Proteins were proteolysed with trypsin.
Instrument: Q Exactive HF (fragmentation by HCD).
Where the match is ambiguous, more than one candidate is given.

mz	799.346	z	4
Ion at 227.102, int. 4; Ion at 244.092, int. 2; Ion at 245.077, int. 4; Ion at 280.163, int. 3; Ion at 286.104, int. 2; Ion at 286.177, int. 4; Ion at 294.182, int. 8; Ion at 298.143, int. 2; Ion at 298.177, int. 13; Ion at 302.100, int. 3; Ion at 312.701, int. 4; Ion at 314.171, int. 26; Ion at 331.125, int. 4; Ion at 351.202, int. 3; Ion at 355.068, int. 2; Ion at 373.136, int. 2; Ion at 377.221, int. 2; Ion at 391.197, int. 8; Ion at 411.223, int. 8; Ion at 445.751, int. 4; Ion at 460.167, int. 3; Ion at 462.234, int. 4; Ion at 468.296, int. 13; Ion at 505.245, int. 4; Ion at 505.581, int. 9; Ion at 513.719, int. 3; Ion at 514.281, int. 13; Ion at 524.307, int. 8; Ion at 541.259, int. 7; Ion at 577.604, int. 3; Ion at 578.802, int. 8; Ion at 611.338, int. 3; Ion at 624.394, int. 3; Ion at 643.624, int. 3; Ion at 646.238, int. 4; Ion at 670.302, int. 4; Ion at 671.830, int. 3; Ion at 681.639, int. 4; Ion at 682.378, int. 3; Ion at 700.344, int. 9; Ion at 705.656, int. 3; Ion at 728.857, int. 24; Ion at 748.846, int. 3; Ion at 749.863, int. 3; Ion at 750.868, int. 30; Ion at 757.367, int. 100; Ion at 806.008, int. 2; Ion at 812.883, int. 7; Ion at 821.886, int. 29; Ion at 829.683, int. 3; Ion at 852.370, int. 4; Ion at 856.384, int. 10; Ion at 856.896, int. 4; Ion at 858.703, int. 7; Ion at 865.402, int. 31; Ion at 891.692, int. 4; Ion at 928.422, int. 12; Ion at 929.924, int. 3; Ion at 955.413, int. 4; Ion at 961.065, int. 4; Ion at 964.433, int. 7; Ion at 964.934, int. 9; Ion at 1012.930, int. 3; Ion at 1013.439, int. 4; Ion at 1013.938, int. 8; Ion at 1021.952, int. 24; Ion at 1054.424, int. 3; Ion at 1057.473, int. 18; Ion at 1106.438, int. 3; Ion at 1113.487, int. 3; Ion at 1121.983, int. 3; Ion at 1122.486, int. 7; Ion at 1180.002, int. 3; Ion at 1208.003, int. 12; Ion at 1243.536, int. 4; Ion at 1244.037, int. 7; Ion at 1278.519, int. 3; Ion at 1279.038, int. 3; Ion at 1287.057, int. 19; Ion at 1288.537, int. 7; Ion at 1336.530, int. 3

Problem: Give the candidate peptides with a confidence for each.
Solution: LAEPISAGDEADS[Phospho]ESEGGGGEEHHERPPVR
Estimated confidence: 98%

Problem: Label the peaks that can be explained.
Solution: y4+ (468.296), y5+ (624.394), y5++ (312.701), y6++ (377.221), y7++ (445.751), y8++ (514.281), y9++ (578.802), y11++ (671.830), y12++ (700.344), y13++ (728.857), y14++ (757.367), y14+++ (505.245), y15++ (821.886), y16++ (865.402), y17++ (929.924), y27+++ (961.065), b3+ (314.171), b4+ (411.223), b5+ (524.307), b6+ (611.338), b7+ (682.378), b13+ (1336.530), y14-NH3++ (748.846), y15-H2O++ (812.883), y16-NH3++ (856.896), y18-H3PO4++ (964.433), y19-H3PO4++ (1021.952), y20-H3PO4++ (1057.473), y21-H3PO4++ (1121.983), y23-H3PO4++ (1208.003), y24-H3PO4++ (1243.536), y25-H3PO4++ (1287.057), a3+ (286.177), internal EP (227.102), internal AGD (244.092), internal DE (245.077), internal PIS-H2O (280.163), internal PPV (294.182), internal PIS (298.177), internal GDE (302.100), internal SAGD (331.125), internal AGDE (373.136), internal PISAGD (541.259), y18-H3PO4++ M+1 (964.934), y21-H3PO4++ M+1 (1122.486), y24-H3PO4++ M+1 (1244.037)

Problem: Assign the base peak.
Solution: The identity of the m/z 757.367 peak is y14++: the last 14 residues (GGGGEEHHERPPVR), charge 2+.

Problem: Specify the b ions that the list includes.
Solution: b3, b4, b5, b6, b7 and b13.

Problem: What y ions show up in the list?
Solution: y4, y5, y6, y7, y8, y9, y11, y12, y13, y14, y15, y16, y17 and y27.